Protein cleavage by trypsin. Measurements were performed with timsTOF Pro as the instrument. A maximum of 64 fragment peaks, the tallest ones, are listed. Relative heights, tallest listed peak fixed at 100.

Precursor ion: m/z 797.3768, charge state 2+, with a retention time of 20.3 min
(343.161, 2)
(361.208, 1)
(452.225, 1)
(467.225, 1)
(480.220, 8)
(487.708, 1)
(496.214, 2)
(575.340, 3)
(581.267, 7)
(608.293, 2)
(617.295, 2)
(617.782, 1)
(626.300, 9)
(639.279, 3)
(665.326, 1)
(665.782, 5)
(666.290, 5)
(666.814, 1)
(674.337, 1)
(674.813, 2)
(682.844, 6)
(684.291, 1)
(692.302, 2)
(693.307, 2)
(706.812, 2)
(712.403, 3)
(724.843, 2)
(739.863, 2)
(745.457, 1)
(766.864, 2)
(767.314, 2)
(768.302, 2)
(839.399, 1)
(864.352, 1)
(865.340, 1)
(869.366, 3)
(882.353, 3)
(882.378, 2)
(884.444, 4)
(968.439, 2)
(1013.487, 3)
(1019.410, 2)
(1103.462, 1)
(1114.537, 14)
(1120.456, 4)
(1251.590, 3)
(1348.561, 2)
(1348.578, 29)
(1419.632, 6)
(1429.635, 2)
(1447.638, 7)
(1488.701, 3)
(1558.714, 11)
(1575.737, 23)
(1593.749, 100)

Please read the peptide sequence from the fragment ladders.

Neutral precursor mass: 1592.739 Da, from m/z 797.3768 at charge 2+.

y series, reading in from the C-terminus, initial value water plus a proton (19.018):
y? 361.208: +342.190 = possibly R + W (order not shown)
y? 575.340: +214.132 = possibly L/I + T (order not shown)
y? 712.403: +137.063 = H
y? 884.444: +172.041 = possibly D + G (order not shown)
y? 1013.487: +129.043 = E
y? 1114.537: +101.050 = T
y? 1251.590: +137.053 = H
From the last y ion to the intact peptide (MH+): 342.16 = a gap that this step does not resolve

Start at 1.007 (a proton) and follow the b series from the N-terminus:
b? 343.161: +342.154 = a gap that this step does not resolve
b? 480.220: +137.059 = H
b? 581.267: +101.047 = T
b? 882.353: +301.086 = a gap that this step does not resolve
b? 1019.410: +137.057 = H
b? 1120.456: +101.046 = T
b? 1348.578: +228.122 = possibly D + L/I, or E + V (order not shown)
b? 1447.638: +99.060 = V
Last b ion to whole peptide (MH+, less water): 128.10 = K

Between the cleavages of b 1120.456 and y 361.208, by the precursor mass: 113.09 = L/I
Between the cleavages of b 1348.578 and y 361.208, by the precursor mass: 115.03 = D

Result: {342.154}HTE{172.041}HTLDVK, incomplete where a mass is shown. L stands for leucine or isoleucine, which have the same mass.

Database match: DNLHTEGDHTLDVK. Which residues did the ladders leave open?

- DNL: calculated 342.154, observed 342.154
- GD: calculated 172.048, observed 172.041
Its calculated mass is 1592.743 Da, and the precursor gives 1592.739.

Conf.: 99%
Peaks accounted for:
* 343.161 = b3
* 361.208 = y3
* 452.225 = a4
* 467.225 = internal DHTL
* 480.220 = b4
* 575.340 = y5
* 581.267 = b5
* 617.295 = y11-H2O++
* 617.782 = y11-NH3++
* 626.300 = y11++
* 665.782 = b12-H2O++
* 666.290 = b12-H2O++ 13C
* 674.337 = y12-NH3++
* 682.844 = y12++
* 692.302 = b6-H2O
* 712.403 = y6
* 739.863 = y13++
* 864.352 = b8-H2O
* 865.340 = b8-NH3
* 882.353 = b8
* 884.444 = y8
* 1013.487 = y9
* 1019.410 = b9
* 1114.537 = y10
* 1120.456 = b10
* 1251.590 = y11
* 1348.578 = b12
* 1429.635 = b13-H2O
* 1447.638 = b13
* 1593.749 = parent